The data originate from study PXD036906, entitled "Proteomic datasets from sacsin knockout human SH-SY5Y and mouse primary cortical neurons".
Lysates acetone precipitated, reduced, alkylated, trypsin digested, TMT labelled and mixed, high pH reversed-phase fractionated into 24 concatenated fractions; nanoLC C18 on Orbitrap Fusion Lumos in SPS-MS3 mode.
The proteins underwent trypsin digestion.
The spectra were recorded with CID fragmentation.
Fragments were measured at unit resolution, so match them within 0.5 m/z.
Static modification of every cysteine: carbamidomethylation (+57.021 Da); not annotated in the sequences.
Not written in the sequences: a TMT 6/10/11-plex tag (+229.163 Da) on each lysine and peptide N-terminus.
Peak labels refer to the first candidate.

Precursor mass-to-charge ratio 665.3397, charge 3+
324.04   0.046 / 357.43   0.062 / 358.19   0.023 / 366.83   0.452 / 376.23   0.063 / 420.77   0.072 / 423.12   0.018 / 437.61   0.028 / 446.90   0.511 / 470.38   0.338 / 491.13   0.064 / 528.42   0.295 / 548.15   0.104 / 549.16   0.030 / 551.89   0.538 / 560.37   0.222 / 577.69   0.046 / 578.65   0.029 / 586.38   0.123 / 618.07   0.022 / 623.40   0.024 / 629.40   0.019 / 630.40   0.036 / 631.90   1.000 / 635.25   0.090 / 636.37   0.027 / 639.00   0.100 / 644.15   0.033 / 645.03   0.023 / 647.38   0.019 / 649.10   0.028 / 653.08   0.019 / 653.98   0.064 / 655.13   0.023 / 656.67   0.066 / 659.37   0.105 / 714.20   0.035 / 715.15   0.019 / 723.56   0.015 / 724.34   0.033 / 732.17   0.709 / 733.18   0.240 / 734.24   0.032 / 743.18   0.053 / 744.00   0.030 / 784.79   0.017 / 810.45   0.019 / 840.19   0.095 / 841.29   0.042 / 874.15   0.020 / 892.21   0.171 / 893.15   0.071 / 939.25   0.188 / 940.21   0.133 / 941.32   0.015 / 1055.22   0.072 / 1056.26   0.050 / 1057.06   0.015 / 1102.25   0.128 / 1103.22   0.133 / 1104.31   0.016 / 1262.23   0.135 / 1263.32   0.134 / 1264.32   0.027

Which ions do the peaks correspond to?
y1 +K = 376.23, y2 +D = 491.13, y3 +G = 548.15, y4 +S = 635.25, y5 +P = 732.17, y5(2+) = 366.83, y6 +C = 892.21, y6(2+) = 446.90, y7 +Y = 1055.22, y7(2+) = 528.42, y8(2+) +V = 577.69, b5 = 653.98, b7 +GE = 840.19, b7(2+) = 420.77, b8 +V = 939.25, b8(2+) = 470.38, b9 +Y = 1102.25, b9(2+) = 551.89, b10 +C = 1262.23, b10(2+) = 631.90, y4-NH3 = 618.07, y5-H2O = 714.20, b13-H2O(2+) = 743.18, p-H2O(3+) = 659.37, y3 iso1 = 549.16, y4 iso1 = 636.37, b5 iso1 = 655.13, y5-H2O iso1 = 715.15, y5 iso1 = 733.18, b7 iso1 = 841.29, y6 iso1 = 893.15, b8 iso1 = 940.21, y7 iso1 = 1056.26, b10 iso1 = 1263.32

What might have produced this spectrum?
AQGPAGEVYCPSGDK - 99%

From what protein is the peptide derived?
Interferon regulatory factor 2-binding protein 1 (Irf2bp1, Q8R3Y8), residues 537 to 551.

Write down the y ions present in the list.
y1, y2, y3, y4, y5, y6, y7 and y8.

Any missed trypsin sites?
No missed cleavages.

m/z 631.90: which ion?
The signal at m/z 631.90 corresponds to b10(2+), namely the first 10 residues (AQGPAGEVYC), charge 2+.